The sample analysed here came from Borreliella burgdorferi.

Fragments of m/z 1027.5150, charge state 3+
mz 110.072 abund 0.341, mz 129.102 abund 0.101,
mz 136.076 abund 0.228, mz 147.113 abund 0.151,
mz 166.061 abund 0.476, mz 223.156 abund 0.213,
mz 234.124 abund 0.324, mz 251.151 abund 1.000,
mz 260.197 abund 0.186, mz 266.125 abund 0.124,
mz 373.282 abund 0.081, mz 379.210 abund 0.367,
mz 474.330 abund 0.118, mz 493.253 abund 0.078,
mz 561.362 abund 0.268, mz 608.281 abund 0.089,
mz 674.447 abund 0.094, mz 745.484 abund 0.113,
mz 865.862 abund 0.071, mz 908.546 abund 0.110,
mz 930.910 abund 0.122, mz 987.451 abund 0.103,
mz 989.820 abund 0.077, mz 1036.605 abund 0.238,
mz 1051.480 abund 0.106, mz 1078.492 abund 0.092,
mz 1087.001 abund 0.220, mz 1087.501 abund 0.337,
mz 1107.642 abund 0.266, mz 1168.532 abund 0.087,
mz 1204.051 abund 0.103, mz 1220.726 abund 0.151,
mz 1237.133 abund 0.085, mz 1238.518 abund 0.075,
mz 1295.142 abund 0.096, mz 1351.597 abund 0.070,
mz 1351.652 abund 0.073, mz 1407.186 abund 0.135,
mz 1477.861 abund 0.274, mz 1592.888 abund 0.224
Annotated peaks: 147.11 is y_1 | 260.20 is y_2 | 373.28 is y_3 | 474.33 is y_4 | 561.36 is y_5 | 674.45 is y_6 | 745.48 is y_7 | 908.55 is y_8 | 1036.61 is y_10 | 1107.64 is y_11 | 1220.73 is y_12 | 1477.86 is y_15 | 1592.89 is y_16 | 1237.13 is y_24^2+ | 989.82 is y_28^3+ | 251.15 is b_2 | 379.21 is b_3 | 493.25 is b_4 | 608.28 is b_5 | 1351.60 is b_12 | 930.91 is b_17^2+ | 987.45 is b_18^2+ | 1051.48 is b_20^2+ | 1087.00 is b_21^2+ | 1168.53 is b_22^2+ | 1204.05 is b_23^2+ | 129.10 is y_1-H2O | 1407.19 is y_27-NH3^2+ | 865.86 is b_16-NH3^2+ | 1078.49 is b_21-NH3^2+ | 223.16 is a_2 | 266.13 is HQ internal | 110.07 is Imm-H | 136.08 is Imm-Y | 1087.50 is b_21^2+ isotope
Assignment: IHQNN(deam)GLDTENNHN(deam)GSLLAGAYAISTLIK
Match confidence: 0.90
Monoisotopic mass: 3079.5211 Da
Mass error: +0.7 ppm
Matched intensity: 86%